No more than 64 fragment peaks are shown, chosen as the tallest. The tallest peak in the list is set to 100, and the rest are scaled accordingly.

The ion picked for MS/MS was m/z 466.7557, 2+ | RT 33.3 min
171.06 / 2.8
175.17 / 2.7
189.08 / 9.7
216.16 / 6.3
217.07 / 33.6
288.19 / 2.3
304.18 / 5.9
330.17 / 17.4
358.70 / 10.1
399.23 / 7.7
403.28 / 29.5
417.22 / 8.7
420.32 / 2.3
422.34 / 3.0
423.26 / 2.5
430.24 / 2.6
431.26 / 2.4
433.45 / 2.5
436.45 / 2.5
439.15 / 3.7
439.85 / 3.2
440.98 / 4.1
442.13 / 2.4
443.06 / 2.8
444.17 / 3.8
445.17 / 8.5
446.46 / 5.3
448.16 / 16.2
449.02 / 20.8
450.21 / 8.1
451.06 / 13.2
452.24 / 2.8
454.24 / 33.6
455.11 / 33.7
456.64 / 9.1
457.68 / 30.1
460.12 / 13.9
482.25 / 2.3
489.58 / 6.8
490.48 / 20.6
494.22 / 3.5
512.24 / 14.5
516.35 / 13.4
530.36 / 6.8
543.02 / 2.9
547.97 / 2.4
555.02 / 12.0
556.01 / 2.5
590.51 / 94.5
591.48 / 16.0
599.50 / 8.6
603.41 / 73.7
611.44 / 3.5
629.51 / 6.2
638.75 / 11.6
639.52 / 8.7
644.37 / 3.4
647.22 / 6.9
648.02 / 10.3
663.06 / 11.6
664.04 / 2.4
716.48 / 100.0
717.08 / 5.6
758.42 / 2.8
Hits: {"SEISIVER": 0.99}
Chemical formula: C39H69N11O15; Calculated monoisotopic mass: 931.4975 Da; Mass error: -0.7 ppm; Intensity explained: 46%; Bond coverage: 6 of 7; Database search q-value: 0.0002; Protein match: Small ribosomal subunit protein uS7 (rps7, A0A8T5C136); Organism: Haloferax volcanii; Measured neutral mass: 931.497 Da; Stretches of unproven order: S1-E2
Ions assigned: {"y6": 716.48, "y5": 603.41, "b2": 217.07, "parent-H2O++": 457.68, "y3": 403.28, "b3": 330.17, "b5-H2O": 512.24, "y4": 516.35, "y6++": 358.70, "a2": 189.08, "b4": 417.22, "b4-H2O": 399.23, "b5": 530.36, "b6": 629.51, "y2": 304.18, "b6-H2O": 611.44, "b7": 758.42, "y1": 175.17}

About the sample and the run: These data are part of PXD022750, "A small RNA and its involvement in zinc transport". This sample is of Haloferax volcanii origin. The protein sample was treated with trypsin for digestion. The fragmentation method was CID, and the measurements were made on LTQ Orbitrap Velos. Fragment masses are of low resolution, good to about 0.5 m/z.